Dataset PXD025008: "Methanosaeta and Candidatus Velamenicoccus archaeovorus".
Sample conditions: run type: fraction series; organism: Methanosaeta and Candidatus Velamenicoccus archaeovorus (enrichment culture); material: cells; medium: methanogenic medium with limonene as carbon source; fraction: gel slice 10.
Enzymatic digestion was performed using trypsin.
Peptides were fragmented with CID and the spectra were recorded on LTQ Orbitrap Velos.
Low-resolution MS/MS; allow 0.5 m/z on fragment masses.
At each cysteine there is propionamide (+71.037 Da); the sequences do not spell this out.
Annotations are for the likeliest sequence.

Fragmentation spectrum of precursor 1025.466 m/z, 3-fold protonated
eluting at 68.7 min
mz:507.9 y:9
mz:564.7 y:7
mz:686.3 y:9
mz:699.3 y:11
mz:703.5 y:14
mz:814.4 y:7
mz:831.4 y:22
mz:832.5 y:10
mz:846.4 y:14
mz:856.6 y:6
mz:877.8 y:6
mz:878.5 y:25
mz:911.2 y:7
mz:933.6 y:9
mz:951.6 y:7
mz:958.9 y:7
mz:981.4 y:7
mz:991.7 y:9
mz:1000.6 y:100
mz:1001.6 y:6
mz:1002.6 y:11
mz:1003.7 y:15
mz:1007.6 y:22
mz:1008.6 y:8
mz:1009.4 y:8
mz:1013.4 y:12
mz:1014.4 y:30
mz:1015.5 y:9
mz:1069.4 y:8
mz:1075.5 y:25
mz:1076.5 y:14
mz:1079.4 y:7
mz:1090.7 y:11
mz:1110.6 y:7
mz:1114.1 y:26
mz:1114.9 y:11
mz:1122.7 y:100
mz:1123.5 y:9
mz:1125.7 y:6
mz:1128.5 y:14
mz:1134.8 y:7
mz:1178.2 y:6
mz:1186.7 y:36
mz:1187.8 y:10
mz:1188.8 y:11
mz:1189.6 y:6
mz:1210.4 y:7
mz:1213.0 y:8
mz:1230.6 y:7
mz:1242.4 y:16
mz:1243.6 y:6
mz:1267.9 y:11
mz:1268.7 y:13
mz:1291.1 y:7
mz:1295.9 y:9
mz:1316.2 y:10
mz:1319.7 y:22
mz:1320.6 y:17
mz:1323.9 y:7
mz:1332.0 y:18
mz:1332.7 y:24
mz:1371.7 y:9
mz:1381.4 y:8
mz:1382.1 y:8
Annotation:
699.3	y5
846.4	y6 +F
1014.4	y8 +PA
507.9	y8^2
1128.5	y9 +N
564.7	y9^2
1242.4	y10 +N
1371.7	y11 +E
878.5	y15^2
1000.6	y17^2 +PM[Oxidation]
1122.7	y19^2 +PF
1186.7	y20^2 +Q
1267.9	y21^2 +Y
1332.0	y22^2 +Q
1382.1	y23^2 +V
703.5	b6
831.4	b7 +Q
1075.5	b9 +PF
1319.7	b11 +PM[Oxidation]
1188.8	b21^2
1110.6	y9-18
814.4	b7-17
686.3	b6-17 or y11^2
832.5	b7 M+1
1015.5	y8 M+1
1076.5	b9 M+1
1243.6	y10 M+1
1320.6	b11 M+1
Ranked matches:
1) NVVVQYQPFPM[Oxidation]PSSLENNPAFMM[Oxidation]DMR, probability 0.35
2) NVVVQYQPFPM[Oxidation]PSSLENNPAFM[Oxidation]MDMR, probability 0.30
3) NVVVQYQPFPM[Oxidation]PSSLENNPAFMMDM[Oxidation]R, probability 0.30
Neutral mass: 3073.376 Da